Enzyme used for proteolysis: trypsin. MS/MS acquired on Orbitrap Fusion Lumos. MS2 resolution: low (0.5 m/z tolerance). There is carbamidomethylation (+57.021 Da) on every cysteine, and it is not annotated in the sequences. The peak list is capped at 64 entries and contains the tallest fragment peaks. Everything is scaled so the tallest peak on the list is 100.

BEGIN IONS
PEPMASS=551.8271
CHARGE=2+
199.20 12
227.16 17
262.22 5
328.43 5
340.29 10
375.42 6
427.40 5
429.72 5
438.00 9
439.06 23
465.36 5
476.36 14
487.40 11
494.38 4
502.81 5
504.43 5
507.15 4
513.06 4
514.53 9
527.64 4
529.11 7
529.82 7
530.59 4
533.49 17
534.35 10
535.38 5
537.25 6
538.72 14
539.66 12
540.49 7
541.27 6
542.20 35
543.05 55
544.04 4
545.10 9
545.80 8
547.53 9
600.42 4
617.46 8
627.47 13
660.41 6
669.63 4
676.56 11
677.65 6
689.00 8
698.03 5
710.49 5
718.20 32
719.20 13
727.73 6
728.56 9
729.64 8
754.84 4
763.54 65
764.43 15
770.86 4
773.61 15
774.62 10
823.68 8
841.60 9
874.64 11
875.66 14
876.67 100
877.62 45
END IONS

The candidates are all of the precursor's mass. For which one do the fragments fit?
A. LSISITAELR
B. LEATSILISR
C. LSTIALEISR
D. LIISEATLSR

Result: D, LIISEATLSR.

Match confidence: near certain
Peak labels:
876.67 y8
763.54 y7
543.05 p-H2O 2+
877.62 y8 M+1
439.06 y8 2+
227.16 b2
764.43 y7 M+1
476.36 y4
627.47 b6
199.20 a2
676.56 y6
340.29 b3
547.53 y5
841.60 b8
728.56 b7
823.68 b8-H2O
375.42 y3
427.40 b4
710.49 b7-H2O
262.22 y2